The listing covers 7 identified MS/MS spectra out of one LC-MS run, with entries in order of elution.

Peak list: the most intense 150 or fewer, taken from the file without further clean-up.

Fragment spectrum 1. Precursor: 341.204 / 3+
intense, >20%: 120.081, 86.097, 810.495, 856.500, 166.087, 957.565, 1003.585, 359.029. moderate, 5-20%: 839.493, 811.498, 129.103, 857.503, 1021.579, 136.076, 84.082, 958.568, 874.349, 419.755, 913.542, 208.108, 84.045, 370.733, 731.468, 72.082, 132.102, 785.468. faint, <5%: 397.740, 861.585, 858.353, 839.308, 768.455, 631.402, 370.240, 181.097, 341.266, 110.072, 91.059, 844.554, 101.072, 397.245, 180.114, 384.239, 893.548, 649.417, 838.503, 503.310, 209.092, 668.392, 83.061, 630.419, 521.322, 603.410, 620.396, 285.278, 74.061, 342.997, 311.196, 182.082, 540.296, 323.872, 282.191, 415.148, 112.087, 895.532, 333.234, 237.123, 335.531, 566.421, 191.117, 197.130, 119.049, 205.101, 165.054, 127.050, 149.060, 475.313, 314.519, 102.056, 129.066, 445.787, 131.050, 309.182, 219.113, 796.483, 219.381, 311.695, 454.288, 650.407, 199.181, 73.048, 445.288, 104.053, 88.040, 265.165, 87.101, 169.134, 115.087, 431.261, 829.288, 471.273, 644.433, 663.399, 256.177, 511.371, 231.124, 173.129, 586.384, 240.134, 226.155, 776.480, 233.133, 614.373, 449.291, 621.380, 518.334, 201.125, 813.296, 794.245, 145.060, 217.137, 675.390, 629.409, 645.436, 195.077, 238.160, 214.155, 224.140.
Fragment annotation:
  166.09 y1
  237.12 y2
  540.30 y4
  668.39 y5
  796.48 y6
  893.55 y7
  785.47 b6
  856.50 b7
  219.11 y2-H2O
  208.11 b2-H2O
  209.09 b2-NH3
  620.40 b5-H2O
  621.38 b5-NH3
  311.20 b5-NH3^2
  768.46 b6-NH3
  384.24 b6-H2O^2
  838.50 b7-H2O
  839.49 b7-NH3
  419.76 b7-H2O^2
  101.07 a1
  335.53 precursor-NH3^3
  226.16 internal PK
  503.31 internal KRFA
  84.05 immonium Q-NH3
  84.08 immonium K-NH3
  112.09 immonium R-NH3
  120.08 immonium F
  311.70 b5-NH3^2 iso1
  857.50 b7 iso1
Shortlist:
1) QPKKRFAF (confidence 99%)
Monoisotopic mass: 1020.5869 Da; Backbone bonds with an ion: 6 of 7; Source protein: Tubulin-specific chaperone C (TBCC, Q15814); Taxon: Homo sapiens; Measured neutral mass: 1020.590 Da; Stretches of unproven order: R5-F6

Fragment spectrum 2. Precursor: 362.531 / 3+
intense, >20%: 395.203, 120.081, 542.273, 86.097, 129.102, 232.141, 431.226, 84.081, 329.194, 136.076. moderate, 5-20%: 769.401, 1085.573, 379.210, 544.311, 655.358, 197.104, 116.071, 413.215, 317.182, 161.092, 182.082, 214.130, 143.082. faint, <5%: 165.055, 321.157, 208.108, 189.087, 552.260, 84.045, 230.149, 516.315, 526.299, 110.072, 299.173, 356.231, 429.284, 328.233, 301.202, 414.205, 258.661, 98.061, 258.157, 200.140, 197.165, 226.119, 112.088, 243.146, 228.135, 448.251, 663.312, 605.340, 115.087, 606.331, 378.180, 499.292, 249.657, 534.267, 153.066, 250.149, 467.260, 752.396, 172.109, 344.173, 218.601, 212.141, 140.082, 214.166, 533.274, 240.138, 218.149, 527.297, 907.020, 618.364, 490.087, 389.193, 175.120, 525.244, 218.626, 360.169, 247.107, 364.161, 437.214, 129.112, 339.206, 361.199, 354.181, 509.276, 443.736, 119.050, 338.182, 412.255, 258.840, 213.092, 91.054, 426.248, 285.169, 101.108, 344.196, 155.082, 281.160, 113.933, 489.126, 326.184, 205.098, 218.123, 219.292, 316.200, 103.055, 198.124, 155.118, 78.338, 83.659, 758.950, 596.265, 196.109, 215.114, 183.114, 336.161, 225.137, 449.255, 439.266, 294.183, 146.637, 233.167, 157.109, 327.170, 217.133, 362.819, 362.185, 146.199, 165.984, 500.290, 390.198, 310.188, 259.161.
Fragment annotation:
  182.08 y1
  338.18 y2
  395.20 y3
  542.27 y4
  655.36 y5
  769.40 y6
  189.09 b2
  317.18 b3
  431.23 b4
  544.31 b5
  321.16 y2-NH3
  378.18 y3-NH3
  525.24 y4-NH3
  299.17 b3-H2O
  413.22 b4-H2O
  526.30 b5-H2O
  161.09 a2
  516.32 a5
  1085.57 precursor
  200.14 internal NI-CO
  205.10 internal FG
  212.14 internal TK-H2O
  214.13 internal GR
  228.14 internal NI
  230.15 internal TK
  243.15 internal KN
  326.18 internal TKN-H2O
  344.20 internal TKN
  356.23 internal KNI
  361.20 internal FGR
  84.08 immonium K-NH3
  86.10 immonium L/I
  101.11 immonium K
  112.09 immonium R-NH3
  120.08 immonium F
  129.11 immonium R
  136.08 immonium Y
Shortlist:
1) STKNIFGRY (confidence 99%)
Monoisotopic mass: 1084.5665 Da; Backbone bonds with an ion: 7 of 8; Source protein: CDK5 regulatory subunit-associated protein 3 (CDK5RAP3, Q96JB5); Taxon: Homo sapiens; Measured neutral mass: 1084.571 Da; Stretches of unproven order: S1-T2

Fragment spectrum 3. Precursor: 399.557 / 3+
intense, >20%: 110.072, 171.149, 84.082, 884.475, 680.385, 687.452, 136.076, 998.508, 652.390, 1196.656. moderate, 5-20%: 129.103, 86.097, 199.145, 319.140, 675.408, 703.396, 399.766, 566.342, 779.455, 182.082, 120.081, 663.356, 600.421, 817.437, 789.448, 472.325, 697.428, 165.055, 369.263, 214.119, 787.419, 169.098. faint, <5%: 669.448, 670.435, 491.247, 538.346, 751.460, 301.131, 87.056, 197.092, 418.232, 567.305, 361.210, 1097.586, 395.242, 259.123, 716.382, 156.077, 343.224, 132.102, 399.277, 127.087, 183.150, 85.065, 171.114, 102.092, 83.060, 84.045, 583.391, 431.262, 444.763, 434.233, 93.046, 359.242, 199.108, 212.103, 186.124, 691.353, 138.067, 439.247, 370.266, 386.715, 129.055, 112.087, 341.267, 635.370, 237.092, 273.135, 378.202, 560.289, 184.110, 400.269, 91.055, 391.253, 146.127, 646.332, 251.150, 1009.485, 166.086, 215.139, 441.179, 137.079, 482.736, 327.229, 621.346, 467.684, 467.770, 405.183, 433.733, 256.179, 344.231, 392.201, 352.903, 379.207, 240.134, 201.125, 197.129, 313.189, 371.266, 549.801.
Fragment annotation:
  182.08 y1
  319.14 y2
  560.29 y5
  716.38 y6
  787.42 y7
  884.48 y8
  998.51 y9
  1097.59 y10
  199.15 b2
  313.19 b3
  301.13 y2-H2O
  434.23 y8-NH3^2
  491.25 y9-NH3^2
  171.15 a2
  1196.66 precursor
  169.10 internal PA
  171.11 internal GL
  184.11 internal NP-CO
  186.12 internal VN-CO
  212.10 internal NP
  214.12 internal VN
  251.15 internal LH
  379.21 internal AGLH
  566.34 internal PARAGL
  86.10 immonium L/I
  87.06 immonium N
  110.07 immonium H
  112.09 immonium R-NH3
  136.08 immonium Y
  137.08 immonium Y iso1
Shortlist:
1) VVNPARAGLHY (confidence 99%)
Monoisotopic mass: 1195.6462 Da; Backbone bonds with an ion: 8 of 10; Source protein: tRNA (uracil-5-)-methyltransferase homolog B (TRMT2B, Q96GJ1); Taxon: Homo sapiens; Measured neutral mass: 1195.649 Da; Stretches of unproven order: A7-L9

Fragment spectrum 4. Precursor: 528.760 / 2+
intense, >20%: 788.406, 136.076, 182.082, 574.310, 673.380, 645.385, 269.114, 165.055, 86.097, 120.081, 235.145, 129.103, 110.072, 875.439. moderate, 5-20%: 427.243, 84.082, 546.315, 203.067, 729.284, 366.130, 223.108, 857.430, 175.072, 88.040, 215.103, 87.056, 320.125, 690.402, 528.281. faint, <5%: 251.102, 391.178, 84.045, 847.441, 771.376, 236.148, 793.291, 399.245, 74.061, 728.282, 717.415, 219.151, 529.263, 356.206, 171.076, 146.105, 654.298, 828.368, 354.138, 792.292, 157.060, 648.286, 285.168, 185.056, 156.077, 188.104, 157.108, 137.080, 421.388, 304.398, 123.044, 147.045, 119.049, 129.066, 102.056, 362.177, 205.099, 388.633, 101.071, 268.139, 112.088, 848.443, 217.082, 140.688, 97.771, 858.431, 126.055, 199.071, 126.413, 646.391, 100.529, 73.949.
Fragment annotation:
  182.08 y1
  269.11 y2
  285.17 b2
  356.21 b3
  427.24 b4
  574.31 b5
  673.38 b6
  788.41 b7
  875.44 b8
  251.10 y2-H2O
  366.13 y3-H2O
  268.14 b2-NH3
  771.38 b7-NH3
  857.43 b8-H2O
  399.25 a4
  546.32 a5
  645.39 a6
  847.44 a8
  175.07 internal DS-CO
  185.06 internal DS-H2O
  203.07 internal DS
  215.10 internal VD
  84.05 immonium Q-NH3
  88.04 immonium D
  101.07 immonium Q
  112.09 immonium R-NH3
  120.08 immonium F
  136.08 immonium Y
  137.08 immonium Y iso1
  646.39 a6 iso1
  848.44 a8 iso1
  858.43 b8-H2O iso1
Shortlist:
1) RQAAFVDSY (confidence 99%)
Monoisotopic mass: 1055.5036 Da; Backbone bonds with an ion: 7 of 8; Source protein: Pannexin-1 (PANX1, Q96RD7); Taxon: Homo sapiens; Measured neutral mass: 1055.505 Da; Stretches of unproven order: R1-Q2

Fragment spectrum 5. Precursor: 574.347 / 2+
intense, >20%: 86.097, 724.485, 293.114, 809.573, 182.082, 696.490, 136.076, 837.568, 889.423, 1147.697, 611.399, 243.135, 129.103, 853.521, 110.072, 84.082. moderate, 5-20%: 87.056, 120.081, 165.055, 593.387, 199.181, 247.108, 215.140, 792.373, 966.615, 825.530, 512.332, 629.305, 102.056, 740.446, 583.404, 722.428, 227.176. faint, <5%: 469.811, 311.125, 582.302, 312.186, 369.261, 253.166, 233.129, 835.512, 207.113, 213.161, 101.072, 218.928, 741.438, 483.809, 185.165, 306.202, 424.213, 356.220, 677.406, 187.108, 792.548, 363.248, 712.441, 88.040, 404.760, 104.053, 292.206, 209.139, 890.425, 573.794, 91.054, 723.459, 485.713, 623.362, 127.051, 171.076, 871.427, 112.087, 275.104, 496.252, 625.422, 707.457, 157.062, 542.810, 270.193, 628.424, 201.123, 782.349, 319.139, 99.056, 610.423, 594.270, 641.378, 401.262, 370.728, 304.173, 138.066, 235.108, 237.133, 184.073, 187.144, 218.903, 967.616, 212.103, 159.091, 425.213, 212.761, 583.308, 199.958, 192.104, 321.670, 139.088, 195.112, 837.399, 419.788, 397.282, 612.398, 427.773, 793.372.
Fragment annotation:
  182.08 y1
  311.13 y2
  424.21 y3
  270.19 b2
  512.33 b4
  611.40 b5
  306.20 b5^2
  724.49 b6
  837.57 b7
  966.62 b8
  483.81 b8^2
  293.11 y2-H2O
  253.17 b2-NH3
  593.39 b5-H2O
  707.46 b6-NH3
  583.40 a5
  696.49 a6
  809.57 a7
  185.17 internal VI-CO
  199.18 internal II-CO
  213.16 internal VI
  215.14 internal IE-CO
  227.18 internal II
  243.14 internal IE
  356.22 internal IIE
  84.08 immonium K-NH3
  86.10 immonium L/I
  87.06 immonium N
  102.06 immonium E
  112.09 immonium R-NH3
  136.08 immonium Y
  425.21 y3 iso1
  612.40 b5 iso1
  967.62 b8 iso1
Shortlist:
1) LRNKVIIEY (confidence 99%)
Monoisotopic mass: 1146.6761 Da; Backbone bonds with an ion: 6 of 8; Source protein: Box C/D snoRNA protein 1 (ZNHIT6, Q9NWK9); Taxon: Homo sapiens; Measured neutral mass: 1146.679 Da; Stretches of unproven order: L1-R2, N3-K4

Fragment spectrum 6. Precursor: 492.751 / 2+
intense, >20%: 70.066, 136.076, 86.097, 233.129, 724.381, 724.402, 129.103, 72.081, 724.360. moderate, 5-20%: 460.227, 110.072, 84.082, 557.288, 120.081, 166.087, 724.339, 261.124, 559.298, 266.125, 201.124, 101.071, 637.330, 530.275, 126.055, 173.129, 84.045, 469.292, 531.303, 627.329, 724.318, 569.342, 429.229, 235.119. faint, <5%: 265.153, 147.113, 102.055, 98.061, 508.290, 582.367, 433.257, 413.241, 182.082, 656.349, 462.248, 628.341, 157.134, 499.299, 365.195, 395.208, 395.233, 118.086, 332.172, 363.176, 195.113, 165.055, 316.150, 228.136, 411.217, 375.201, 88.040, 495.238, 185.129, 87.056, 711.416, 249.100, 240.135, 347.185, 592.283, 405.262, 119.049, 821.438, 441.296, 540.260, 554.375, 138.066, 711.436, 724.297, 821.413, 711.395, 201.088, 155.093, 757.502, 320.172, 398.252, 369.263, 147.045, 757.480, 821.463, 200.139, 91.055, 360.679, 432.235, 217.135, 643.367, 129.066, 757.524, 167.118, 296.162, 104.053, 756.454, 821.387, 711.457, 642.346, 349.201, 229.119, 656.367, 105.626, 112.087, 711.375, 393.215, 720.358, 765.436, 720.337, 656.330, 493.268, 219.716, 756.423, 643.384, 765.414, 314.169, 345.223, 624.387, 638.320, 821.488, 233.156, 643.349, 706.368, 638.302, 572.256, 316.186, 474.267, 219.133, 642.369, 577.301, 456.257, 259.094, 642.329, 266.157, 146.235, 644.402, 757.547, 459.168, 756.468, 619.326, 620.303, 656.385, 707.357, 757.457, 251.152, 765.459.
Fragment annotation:
  166.09 y1
  265.15 y2
  393.22 y3
  530.28 y4
  627.33 y5
  314.17 y5^2
  724.38 y6
  821.44 y7
  411.22 y7^2
  261.12 b2
  592.28 b5
  720.36 b6
  360.68 b6^2
  375.20 y3-H2O
  707.36 y6-NH3
  233.13 a2
  167.12 internal PP-CO
  195.11 internal PP
  200.14 internal QV-CO
  228.14 internal QV
  235.12 internal PH
  266.13 internal HQ
  332.17 internal PPH
  365.20 internal HQV
  429.23 internal PPPH
  462.25 internal PHQV
  557.29 internal PPPHQ
  559.30 internal PPHQV
  70.07 immonium P
  72.08 immonium V
  84.05 immonium Q-NH3
  101.07 immonium Q
  110.07 immonium H
  120.08 immonium F
  136.08 immonium Y
  266.16 y2 iso1
Shortlist:
1) YPPPHQVF (confidence 99%)
Monoisotopic mass: 983.4865 Da; Backbone bonds with an ion: 7 of 7; Source protein: Uracil-DNA glycosylase (UNG, P13051); Taxon: Homo sapiens; Measured neutral mass: 983.487 Da; Stretches of unproven order: none

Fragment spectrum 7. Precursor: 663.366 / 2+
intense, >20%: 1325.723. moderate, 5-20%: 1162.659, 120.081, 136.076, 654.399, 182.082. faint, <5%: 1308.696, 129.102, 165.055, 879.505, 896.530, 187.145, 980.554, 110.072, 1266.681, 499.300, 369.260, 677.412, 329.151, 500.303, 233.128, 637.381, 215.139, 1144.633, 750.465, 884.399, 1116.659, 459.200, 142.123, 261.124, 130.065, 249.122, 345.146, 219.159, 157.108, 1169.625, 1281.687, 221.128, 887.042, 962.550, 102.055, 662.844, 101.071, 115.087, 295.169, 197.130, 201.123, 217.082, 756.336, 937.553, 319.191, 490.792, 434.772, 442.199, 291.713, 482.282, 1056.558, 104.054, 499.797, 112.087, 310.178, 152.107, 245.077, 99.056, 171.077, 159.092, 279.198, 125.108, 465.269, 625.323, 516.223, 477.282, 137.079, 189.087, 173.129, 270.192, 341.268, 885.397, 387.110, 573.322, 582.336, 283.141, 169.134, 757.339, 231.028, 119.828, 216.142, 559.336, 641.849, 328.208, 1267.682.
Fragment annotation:
  182.08 y1
  329.15 y2
  1169.63 y9
  270.19 b2
  654.40 b5
  896.53 b7
  499.30 b8^2
  1144.63 b9
  637.38 b5-NH3
  319.19 b5-NH3^2
  750.47 b6-NH3
  879.51 b7-NH3
  980.55 b8-NH3
  1116.66 a9
  1325.72 precursor
  102.06 immonium E
  112.09 immonium R-NH3
  120.08 immonium F
  136.08 immonium Y
  137.08 immonium Y iso1
Shortlist:
1) RILRDIETFY (confidence 90%)
Monoisotopic mass: 1324.7139 Da; Backbone bonds with an ion: 6 of 9; Source protein: Eukaryotic initiation factor 4A-II (EIF4A2, Q14240); Taxon: Homo sapiens; Measured neutral mass: 1324.717 Da; Stretches of unproven order: L3-D5, I6-E7

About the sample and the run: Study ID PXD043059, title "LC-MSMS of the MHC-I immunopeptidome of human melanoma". The sample was obtained from Homo sapiens. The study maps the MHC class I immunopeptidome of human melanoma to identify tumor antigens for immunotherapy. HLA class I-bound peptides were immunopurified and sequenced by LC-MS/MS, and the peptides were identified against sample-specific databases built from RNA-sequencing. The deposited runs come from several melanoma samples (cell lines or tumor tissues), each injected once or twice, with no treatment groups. The spectra come from peptides that were not subjected to protease digestion. Acquired on orbitrap.